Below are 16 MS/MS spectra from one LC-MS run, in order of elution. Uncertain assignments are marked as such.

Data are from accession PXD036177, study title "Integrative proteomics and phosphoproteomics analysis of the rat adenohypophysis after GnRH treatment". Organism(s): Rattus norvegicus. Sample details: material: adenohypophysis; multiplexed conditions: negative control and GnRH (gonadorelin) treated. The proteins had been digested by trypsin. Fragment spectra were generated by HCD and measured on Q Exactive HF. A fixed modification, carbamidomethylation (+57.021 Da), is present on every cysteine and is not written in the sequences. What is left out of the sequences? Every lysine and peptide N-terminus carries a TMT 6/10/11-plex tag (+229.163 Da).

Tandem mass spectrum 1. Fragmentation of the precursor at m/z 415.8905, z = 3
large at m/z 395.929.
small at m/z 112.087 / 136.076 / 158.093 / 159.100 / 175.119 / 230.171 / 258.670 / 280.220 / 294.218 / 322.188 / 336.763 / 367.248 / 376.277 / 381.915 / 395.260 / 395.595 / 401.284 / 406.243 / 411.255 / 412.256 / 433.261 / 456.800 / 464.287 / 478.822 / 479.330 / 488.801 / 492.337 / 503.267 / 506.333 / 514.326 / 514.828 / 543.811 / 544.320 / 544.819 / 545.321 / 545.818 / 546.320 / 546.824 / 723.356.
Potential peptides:
  ASDYGM(ox)K (90%)
Peak labels:
* 376.28 = y1 +K
* 503.27 = b3 +ASD
* 723.36 = b5 +YG
* 136.08 = imm. Y
* 230.17 = whole tag

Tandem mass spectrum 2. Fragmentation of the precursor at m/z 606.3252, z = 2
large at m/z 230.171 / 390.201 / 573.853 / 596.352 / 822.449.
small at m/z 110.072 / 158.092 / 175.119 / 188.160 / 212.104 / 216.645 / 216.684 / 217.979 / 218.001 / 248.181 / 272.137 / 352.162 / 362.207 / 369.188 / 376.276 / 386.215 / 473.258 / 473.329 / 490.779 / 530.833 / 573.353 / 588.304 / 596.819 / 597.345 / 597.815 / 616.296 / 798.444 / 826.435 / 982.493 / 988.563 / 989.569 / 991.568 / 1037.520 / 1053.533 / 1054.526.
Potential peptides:
  CPEPIPNR (95%)
Peak labels:
* 175.12 = y1 +R
* 386.22 = y3 +PN
* 596.35 = y5 +PI
* 822.45 = y7 +PE
* 390.20 = b1 +C
* 616.30 = b3 +PE
* 826.44 = b5 +PI
* 158.09 = y1-NH3
* 272.14 = y2-NH3
* 369.19 = y3-NH3
* 362.21 = a1
* 588.30 = a3
* 798.44 = a5
* 597.82 = parent-NH3 2+
* 212.10 = int(PN)
* 230.17 = whole tag

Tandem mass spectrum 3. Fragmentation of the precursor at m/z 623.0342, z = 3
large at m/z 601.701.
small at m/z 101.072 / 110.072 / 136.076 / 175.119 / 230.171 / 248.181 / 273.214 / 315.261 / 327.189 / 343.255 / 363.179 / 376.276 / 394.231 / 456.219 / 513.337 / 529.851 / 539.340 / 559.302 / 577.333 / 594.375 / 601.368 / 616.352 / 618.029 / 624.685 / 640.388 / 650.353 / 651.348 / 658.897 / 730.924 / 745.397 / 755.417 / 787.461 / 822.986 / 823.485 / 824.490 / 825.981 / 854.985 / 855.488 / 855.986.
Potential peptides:
  LASDEKEIM(ox)K (90%)
Peak labels:
* 376.28 = y1 +K
* 343.26 = b1 +L
* 616.35 = b4 +ASD
* 745.40 = b5 +E
* 315.26 = a1
* 601.70 = parent-CH4SO 3+
* 230.17 = whole tag

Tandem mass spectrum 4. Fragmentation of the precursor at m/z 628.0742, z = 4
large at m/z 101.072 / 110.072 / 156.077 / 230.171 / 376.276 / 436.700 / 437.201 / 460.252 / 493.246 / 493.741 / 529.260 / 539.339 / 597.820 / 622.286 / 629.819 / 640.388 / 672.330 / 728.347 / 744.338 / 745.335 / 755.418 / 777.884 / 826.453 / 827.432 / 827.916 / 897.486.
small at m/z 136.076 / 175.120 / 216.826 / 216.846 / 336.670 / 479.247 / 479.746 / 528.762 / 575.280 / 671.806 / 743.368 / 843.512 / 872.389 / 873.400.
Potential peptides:
  SGCQQAASEHGLVVIAPDTSPR (90%)
Peak labels:
* 175.12 = y1 +R
* 460.25 = y4 +TSP
* 575.28 = y5 +D
* 672.33 = y6 +P
* 336.67 = y6 2+
* 743.37 = y7 +A
* 671.81 = b11 2+
* 728.35 = b12 2+ +L
* 777.88 = b13 2+ +V
* 101.07 = imm. Q
* 110.07 = imm. H
* 230.17 = whole tag

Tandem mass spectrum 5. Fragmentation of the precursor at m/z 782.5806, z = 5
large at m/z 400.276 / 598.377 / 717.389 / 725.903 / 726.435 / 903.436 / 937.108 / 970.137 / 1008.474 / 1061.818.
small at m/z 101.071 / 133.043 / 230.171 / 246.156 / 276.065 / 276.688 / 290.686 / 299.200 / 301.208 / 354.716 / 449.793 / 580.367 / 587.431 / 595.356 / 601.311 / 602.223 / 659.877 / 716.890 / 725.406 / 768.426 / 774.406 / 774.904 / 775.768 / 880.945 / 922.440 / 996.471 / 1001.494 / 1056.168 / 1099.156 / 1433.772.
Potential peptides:
  AVPTQCDVTPNSRFDCAPDKGITQEQCEAR (90%)
Peak labels:
* 246.16 = y2 +AR
* 774.90 = y11 2+
* 880.95 = y13 2+ +PD
* 996.47 = y15 2+ +CA
* 903.44 = y21 3+
* 937.11 = y22 3+ +T
* 970.14 = y23 3+ +V
* 1008.47 = y24 3+ +D
* 1061.82 = y25 3+ +C
* 301.21 = b1 +A
* 400.28 = b2 +V
* 598.38 = b4 +PT
* 726.44 = b5 +Q
* 1001.49 = b7 +CD
* 580.37 = b4-H2O
* 276.07 = int(CD)
* 602.22 = int(PTQCD)
* 101.07 = imm. Q
* 133.04 = imm. C(cam)
* 230.17 = whole tag

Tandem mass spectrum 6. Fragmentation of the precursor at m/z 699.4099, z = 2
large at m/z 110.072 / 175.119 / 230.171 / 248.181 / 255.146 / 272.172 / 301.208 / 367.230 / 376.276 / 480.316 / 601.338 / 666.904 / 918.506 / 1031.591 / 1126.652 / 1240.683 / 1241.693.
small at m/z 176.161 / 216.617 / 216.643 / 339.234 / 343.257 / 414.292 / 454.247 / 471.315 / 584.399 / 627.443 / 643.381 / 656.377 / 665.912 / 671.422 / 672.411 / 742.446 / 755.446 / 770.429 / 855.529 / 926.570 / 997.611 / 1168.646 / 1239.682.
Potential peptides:
  HLYVLAAEPR (99%)
Peak labels:
* 175.12 = y1 +R
* 272.17 = y2 +P
* 656.38 = y6
* 755.45 = y7 +V
* 918.51 = y8 +Y
* 1031.59 = y9 +L
* 367.23 = b1 +H
* 480.32 = b2 +L
* 643.38 = b3 +Y
* 742.45 = b4 +V
* 855.53 = b5 +L
* 926.57 = b6 +A
* 997.61 = b7 +A
* 1126.65 = b8 +E
* 255.15 = y2-NH3
* 454.25 = y4-H2O
* 339.23 = a1
* 110.07 = imm. H
* 230.17 = whole tag

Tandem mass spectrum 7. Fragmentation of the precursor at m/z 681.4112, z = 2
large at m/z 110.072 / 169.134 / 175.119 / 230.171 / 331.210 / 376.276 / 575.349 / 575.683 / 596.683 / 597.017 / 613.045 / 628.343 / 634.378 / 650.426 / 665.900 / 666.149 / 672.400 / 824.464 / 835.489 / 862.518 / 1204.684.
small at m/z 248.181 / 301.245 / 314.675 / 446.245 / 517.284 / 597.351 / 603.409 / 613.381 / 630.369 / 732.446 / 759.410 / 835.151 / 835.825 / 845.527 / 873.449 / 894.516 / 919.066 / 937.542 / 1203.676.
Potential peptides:
  SEALENIK (70%)
  ESALENLK (20%)
Peak labels for the leading candidate:
* 376.28 = y1 +K
* 603.41 = y3 +NI
* 732.45 = y4 +E
* 845.53 = y5 +L
* 446.25 = b2 +SE
* 517.28 = b3 +A
* 630.37 = b4 +L
* 759.41 = b5 +E
* 873.45 = b6 +N
* 672.40 = parent-H2O 2+
* 230.17 = whole tag
Probable second peptide in the scan: ASKPM(ox)KPAASDLPVPAEGVR, 4+, precursor 681.90. Ions: y1 175.12, y3 331.21, y6 628.34, y8 824.46, y9 937.54

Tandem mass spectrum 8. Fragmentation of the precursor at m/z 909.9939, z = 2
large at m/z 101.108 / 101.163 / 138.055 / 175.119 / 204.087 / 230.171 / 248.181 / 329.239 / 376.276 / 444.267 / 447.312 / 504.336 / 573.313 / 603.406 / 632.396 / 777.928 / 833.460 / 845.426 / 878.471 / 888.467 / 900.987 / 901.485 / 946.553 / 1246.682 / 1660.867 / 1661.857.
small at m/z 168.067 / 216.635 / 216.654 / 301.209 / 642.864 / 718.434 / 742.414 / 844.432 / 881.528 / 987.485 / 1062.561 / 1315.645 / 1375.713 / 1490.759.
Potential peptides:
  VDEGGWNTVQGAK (99%)
Peak labels:
* 376.28 = y1 +K
* 447.31 = y2 +A
* 504.34 = y3 +G
* 632.40 = y4 +Q
* 946.55 = y7 +NTV
* 1246.68 = y10 +GGW
* 1375.71 = y11 +E
* 1490.76 = y12 +D
* 329.24 = b1 +V
* 444.27 = b2 +D
* 573.31 = b3 +E
* 987.49 = b7
* 1315.65 = b10 +TVQ
* 900.99 = parent-H2O 2+
* 901.49 = parent-NH3 2+
* 230.17 = whole tag

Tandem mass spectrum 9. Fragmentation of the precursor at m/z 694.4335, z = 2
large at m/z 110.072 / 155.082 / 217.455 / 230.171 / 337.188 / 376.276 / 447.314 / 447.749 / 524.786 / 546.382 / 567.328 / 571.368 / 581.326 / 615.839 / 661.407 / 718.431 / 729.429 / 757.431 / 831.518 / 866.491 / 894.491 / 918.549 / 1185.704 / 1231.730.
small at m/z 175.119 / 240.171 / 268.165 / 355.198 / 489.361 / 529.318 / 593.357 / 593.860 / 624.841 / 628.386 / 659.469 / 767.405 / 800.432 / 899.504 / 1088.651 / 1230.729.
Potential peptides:
  GLEAEAVLK (90%)
Peak labels:
* 376.28 = y1 +K
* 489.36 = y2 +L
* 659.47 = y4 +AV
* 529.32 = b3 +GLE
* 800.43 = b6 +AEA
* 899.50 = b7 +V
* 230.17 = whole tag

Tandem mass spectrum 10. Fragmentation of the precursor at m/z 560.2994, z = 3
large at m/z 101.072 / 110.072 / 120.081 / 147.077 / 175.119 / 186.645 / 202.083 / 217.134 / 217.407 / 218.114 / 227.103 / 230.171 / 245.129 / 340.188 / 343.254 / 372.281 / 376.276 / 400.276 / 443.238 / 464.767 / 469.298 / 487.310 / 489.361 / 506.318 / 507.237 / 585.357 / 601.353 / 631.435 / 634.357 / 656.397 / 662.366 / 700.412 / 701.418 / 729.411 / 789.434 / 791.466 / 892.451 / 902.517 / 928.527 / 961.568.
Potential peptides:
  LQNAMTESGVMLR (90%)
Peak labels:
* 175.12 = y1 +R
* 662.37 = y6
* 892.45 = y8 +TE
* 343.25 = b1 +L
* 585.36 = b3 +QN
* 656.40 = b4 +A
* 101.07 = imm. Q
* 230.17 = whole tag
Probable second peptide in the scan: GISNQPFPELHCAALK, 4+, precursor 560.81. Ions: y1 376.28, b2 400.28, b3 487.31, y2 489.36, b4 601.35, y4 631.44, b5 729.41, y5 791.47, y6 928.53

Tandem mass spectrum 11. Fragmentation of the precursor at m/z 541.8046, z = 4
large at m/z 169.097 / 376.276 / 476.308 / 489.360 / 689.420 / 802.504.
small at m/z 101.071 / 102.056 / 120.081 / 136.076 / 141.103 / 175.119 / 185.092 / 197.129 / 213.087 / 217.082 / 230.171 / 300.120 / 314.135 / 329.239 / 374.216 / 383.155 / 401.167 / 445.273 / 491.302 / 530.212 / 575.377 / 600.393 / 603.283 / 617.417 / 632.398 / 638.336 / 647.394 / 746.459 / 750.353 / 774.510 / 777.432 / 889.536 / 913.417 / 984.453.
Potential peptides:
  VFVGGLSPDTSEEQIK (99%)
Peak labels:
* 376.28 = y1 +K
* 489.36 = y2 +I
* 617.42 = y3 +Q
* 746.46 = y4 +E
* 638.34 = y9 2+
* 329.24 = b1 +V
* 476.31 = b2 +F
* 575.38 = b3 +V
* 632.40 = b4 +G
* 689.42 = b5 +G
* 802.50 = b6 +L
* 889.54 = b7 +S
* 600.39 = y3-NH3
* 774.51 = a6
* 185.09 = int(SP)
* 213.09 = int(PD)
* 217.08 = int(DT)
* 300.12 = int(SPD)
* 314.14 = int(PDT)
* 401.17 = int(SPDT)
* 530.21 = int(PDTSE)
* 101.07 = imm. Q
* 102.06 = imm. E
* 120.08 = imm. F
* 230.17 = whole tag

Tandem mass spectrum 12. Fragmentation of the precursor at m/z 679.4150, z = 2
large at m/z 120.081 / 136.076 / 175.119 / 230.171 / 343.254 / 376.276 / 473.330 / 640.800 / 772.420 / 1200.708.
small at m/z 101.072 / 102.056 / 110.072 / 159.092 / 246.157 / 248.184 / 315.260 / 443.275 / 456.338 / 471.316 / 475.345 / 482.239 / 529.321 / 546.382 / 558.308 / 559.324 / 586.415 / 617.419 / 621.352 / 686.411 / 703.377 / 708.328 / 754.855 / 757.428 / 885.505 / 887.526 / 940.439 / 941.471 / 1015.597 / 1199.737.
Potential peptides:
  LQWDLPK (98%)
Peak labels:
* 376.28 = y1 +K
* 473.33 = y2 +P
* 586.42 = y3 +L
* 887.53 = y5 +WD
* 343.25 = b1 +L
* 471.32 = b2 +Q
* 772.42 = b4 +WD
* 885.51 = b5 +L
* 315.26 = a1
* 101.07 = imm. Q
* 159.09 = imm. W
* 230.17 = whole tag

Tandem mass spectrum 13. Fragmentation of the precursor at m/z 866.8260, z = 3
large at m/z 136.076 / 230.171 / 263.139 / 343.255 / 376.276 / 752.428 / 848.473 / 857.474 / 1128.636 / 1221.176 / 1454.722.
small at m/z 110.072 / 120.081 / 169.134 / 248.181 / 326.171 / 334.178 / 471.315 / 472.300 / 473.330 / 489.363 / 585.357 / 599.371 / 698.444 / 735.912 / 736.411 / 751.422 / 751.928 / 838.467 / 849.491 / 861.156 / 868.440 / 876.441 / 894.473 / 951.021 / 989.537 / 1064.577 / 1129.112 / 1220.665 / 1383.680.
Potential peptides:
  LQQVLQAGCSRPWQEVLK (90%)
Peak labels:
* 376.28 = y1 +K
* 489.36 = y2 +L
* 894.47 = y13 2+
* 951.02 = y14 2+ +L
* 1064.58 = y16 2+ +QV
* 343.26 = b1 +L
* 471.32 = b2 +Q
* 599.37 = b3 +Q
* 698.44 = b4 +V
* 735.91 = b11 2+
* 861.16 = parent-NH3 3+
* 230.17 = whole tag
* 736.41 = b11 2+ iso1

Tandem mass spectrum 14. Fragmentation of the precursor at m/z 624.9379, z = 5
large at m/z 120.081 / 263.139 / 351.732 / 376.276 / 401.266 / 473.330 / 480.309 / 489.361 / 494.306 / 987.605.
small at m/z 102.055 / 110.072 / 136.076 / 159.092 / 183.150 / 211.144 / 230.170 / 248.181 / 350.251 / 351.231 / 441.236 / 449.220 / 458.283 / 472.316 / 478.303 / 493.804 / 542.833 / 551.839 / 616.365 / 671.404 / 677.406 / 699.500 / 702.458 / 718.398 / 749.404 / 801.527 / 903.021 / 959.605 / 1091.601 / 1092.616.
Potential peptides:
  VEPYSSTAQVQFDEPEATGGVPILK (60%)
Peak labels:
* 376.28 = y1 +K
* 489.36 = y2 +L
* 699.50 = y4 +PI
* 350.25 = y4 2+
* 458.28 = b2 +VE
* 718.40 = b4 +PY
* 102.06 = imm. E
* 120.08 = imm. F
* 136.08 = imm. Y
* 230.17 = whole tag

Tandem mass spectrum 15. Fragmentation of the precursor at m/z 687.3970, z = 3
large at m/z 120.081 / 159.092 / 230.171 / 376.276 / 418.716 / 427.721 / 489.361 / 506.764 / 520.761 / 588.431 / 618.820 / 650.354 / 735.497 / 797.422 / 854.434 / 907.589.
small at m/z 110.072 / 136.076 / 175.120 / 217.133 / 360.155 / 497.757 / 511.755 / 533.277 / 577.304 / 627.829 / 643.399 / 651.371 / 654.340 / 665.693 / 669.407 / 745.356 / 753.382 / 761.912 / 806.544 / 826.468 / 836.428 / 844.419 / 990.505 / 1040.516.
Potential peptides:
  HSQGNTWLTAFVLK (99%)
Peak labels:
* 376.28 = y1 +K
* 489.36 = y2 +L
* 588.43 = y3 +V
* 735.50 = y4 +F
* 806.54 = y5 +A
* 907.59 = y6 +T
* 753.38 = b5
* 854.43 = b6 +T
* 427.72 = b6 2+
* 1040.52 = b7 +W
* 520.76 = b7 2+
* 577.30 = b8 2+ +L
* 627.83 = b9 2+ +T
* 836.43 = b6-H2O
* 418.72 = b6-H2O 2+
* 511.76 = b7-H2O 2+
* 618.82 = b9-H2O 2+
* 654.34 = b10-H2O 2+
* 110.07 = imm. H
* 120.08 = imm. F
* 159.09 = imm. W
* 230.17 = whole tag

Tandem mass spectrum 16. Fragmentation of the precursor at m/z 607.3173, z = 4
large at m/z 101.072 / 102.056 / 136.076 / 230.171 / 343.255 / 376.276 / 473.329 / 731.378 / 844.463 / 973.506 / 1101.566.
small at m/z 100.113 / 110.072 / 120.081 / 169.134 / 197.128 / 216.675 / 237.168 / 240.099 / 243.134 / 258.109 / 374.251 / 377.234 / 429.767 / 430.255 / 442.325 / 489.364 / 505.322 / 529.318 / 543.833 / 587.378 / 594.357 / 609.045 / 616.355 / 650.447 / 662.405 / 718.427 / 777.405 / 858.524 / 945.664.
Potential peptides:
  FLDGDEM(ox)TLADCNLLPK (90%)
Peak labels:
* 376.28 = y1 +K
* 473.33 = y2 +P
* 237.17 = y2 2+
* 777.41 = b5
* 102.06 = imm. E
* 120.08 = imm. F
* 230.17 = whole tag